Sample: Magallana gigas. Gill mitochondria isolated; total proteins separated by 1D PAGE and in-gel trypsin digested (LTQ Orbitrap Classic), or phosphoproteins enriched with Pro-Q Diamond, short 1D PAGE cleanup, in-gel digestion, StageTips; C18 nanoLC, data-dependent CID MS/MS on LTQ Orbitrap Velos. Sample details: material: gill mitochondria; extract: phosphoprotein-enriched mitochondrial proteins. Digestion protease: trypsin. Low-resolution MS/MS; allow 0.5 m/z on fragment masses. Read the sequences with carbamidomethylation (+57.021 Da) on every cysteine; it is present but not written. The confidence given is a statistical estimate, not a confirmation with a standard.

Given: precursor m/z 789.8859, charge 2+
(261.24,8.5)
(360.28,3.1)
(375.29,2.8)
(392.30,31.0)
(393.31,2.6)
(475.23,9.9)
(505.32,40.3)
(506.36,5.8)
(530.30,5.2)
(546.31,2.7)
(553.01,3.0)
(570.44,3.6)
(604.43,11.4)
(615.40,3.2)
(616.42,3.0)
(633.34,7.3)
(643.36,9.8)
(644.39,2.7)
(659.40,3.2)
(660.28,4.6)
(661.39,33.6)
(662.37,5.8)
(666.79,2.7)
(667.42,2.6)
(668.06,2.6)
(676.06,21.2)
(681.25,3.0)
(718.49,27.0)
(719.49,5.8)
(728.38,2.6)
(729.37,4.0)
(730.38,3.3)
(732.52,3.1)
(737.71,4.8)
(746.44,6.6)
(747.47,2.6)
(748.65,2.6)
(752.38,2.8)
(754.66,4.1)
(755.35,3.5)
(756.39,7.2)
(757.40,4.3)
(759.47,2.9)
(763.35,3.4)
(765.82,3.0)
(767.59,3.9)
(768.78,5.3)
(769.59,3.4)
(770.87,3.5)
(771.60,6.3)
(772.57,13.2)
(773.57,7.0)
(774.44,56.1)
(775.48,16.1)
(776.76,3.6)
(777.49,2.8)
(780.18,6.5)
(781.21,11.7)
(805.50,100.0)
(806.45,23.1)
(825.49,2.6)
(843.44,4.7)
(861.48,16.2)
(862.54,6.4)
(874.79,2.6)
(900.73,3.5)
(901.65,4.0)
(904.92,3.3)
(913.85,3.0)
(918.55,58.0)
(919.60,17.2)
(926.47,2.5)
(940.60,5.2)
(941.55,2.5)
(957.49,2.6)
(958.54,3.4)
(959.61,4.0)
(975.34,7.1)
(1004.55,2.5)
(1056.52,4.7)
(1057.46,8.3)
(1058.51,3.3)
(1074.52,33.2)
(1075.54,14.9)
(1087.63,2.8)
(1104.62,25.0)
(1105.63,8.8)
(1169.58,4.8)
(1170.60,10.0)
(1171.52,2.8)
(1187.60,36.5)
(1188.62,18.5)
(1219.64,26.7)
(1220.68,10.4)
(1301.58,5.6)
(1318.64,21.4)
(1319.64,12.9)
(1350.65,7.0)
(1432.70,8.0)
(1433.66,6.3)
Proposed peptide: DLMDWISNVLMNK
Conf.: high, 99%
Mods: none
Calculated mass: 1577.7582 Da
Intensity explained: 82%
Backbone bonds with an ion: 11 of 12
Observed mass: 1577.757 Da
Order not shown by the fragments: D1-L2
Identified fragments: 261.24 (y2+) | 360.28 (b3+) | 375.29 (y3-NH3+) | 392.30 (y3+) | 393.31 (y3+ M+1) | 475.23 (b4+) | 505.32 (y4+) | 506.36 (y4+ M+1) | 604.43 (y5+) | 633.34 (a5+) | 643.36 (b5-H2O+) | 644.39 (b5-H2O+ M+1) | 661.39 (b5+) | 662.37 (b5+ M+1) | 676.06 (y11++) | 718.49 (y6+) | 719.49 (y6+ M+1) | 746.44 (a6+) | 756.39 (b6-H2O+) | 757.40 (b6-H2O+ M+1) | 774.44 (b6+) | 775.48 (b6+ M+1) | 781.21 (prec-H2O++) | 805.50 (y7+) | 806.45 (y7+ M+1) | 843.44 (b7-H2O+) | 861.48 (b7+) | 862.54 (b7+ M+1) | 918.55 (y8+) | 919.60 (y8+ M+1) | 957.49 (b8-H2O+) | 958.54 (b8-NH3+) | 1056.52 (b9-H2O+) | 1057.46 (b9-NH3+) | 1058.51 (b9-NH3+ M+1) | 1074.52 (b9+) | 1075.54 (b9+ M+1) | 1087.63 (y9-NH3+) | 1104.62 (y9+) | 1105.63 (y9+ M+1) | 1169.58 (b10-H2O+) | 1170.60 (b10-NH3+) | 1171.52 (b10-NH3+ M+1) | 1187.60 (b10+) | 1188.62 (b10+ M+1) | 1219.64 (y10+) | 1220.68 (y10+ M+1) | 1301.58 (b11-NH3+) | 1318.64 (b11+) | 1319.64 (b11+ M+1) | 1350.65 (y11+) | 1432.70 (b12+) | 1433.66 (b12+ M+1)